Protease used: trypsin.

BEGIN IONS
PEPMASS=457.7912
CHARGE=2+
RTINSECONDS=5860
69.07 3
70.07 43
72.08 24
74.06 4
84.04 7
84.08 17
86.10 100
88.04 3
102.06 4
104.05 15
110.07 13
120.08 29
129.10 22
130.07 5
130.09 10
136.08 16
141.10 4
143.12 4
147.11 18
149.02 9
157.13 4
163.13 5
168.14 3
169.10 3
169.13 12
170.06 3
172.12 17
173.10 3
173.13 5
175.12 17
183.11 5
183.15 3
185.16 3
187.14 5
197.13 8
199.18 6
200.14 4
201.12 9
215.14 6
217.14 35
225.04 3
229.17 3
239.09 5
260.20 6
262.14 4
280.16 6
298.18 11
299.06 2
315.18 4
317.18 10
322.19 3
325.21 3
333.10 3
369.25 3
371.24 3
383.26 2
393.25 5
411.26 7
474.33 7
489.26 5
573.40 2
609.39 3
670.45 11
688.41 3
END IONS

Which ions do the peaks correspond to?
70.07: imm(P) | 72.08: imm(V) | 74.06: imm(T) | 84.08: imm(K-NH3) | 86.10: imm(L/I) | 104.05: imm(M) | 129.10: y1-H2O | 130.09: y1-NH3 | 147.11: y1 | 169.13: int(PV-CO) | 173.13: int(VT-CO) | 183.11: int(VT-H2O) | 187.14: int(TL-CO) | 197.13: int(PV) | 201.12: int(VT) | 215.14: int(TL) | 217.14: a2 | 260.20: y2 | 280.16: int(PVT-H2O) | 298.18: int(PVT) | 383.26: y7-H2O²⁺ | 411.26: int(LPVT) | 474.33: y4 | 573.40: y5 | 670.45: y6

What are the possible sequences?
MLPVTLLK 95%